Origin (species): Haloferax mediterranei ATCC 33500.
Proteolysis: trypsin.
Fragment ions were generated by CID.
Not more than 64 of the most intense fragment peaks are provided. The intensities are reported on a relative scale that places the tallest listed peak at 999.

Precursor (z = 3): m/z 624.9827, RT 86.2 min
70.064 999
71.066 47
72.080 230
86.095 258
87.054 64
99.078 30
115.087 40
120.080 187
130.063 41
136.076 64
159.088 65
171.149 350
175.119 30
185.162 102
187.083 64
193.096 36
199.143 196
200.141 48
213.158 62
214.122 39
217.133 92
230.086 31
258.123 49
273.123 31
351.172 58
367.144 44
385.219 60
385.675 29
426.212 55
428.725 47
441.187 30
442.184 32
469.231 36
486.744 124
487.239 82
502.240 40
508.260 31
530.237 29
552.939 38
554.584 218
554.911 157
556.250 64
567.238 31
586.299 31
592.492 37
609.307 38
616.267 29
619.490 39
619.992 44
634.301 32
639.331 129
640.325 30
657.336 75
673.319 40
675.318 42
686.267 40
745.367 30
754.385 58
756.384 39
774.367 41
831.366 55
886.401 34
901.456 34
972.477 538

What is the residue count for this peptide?
The peptide is 16 residues long.

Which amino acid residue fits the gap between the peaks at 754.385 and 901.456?
Peak-to-peak difference 147.071; matches phenylalanine (F), residue mass 147.068.

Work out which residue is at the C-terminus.
The residue is arginine (R).

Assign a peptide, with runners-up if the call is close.
VVWASNPFPTTSFTYR, 0.99

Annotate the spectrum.
  70.064 immonium P
  72.080 immonium V
  87.054 immonium N
  120.080 immonium F
  136.076 immonium Y
  171.149 a2
  175.119 y1
  199.143 b2
  258.123 internal-WA
  385.219 b3
  486.744 y8++
  586.299 y4
  639.331 b6-H2O
  657.336 b6
  673.319 y5
  754.385 b7
  774.367 y6
  901.456 b8
  972.477 y8

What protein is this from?
Phosphonate ABC transporter, periplasmic phosphonate-binding protein (phnD1, I3R6I7), residues 303 to 318; number of other genes with the same peptide: 1.

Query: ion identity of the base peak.
At m/z 70.064 the ion is immonium P, which denotes the immonium ion of proline.

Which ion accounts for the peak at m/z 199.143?
That peak, m/z 199.143, is b2: the first 2 residues (VV), charge 1+.

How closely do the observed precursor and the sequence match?
The mass error is +3.0 ppm, as the calculated m/z is 624.9808.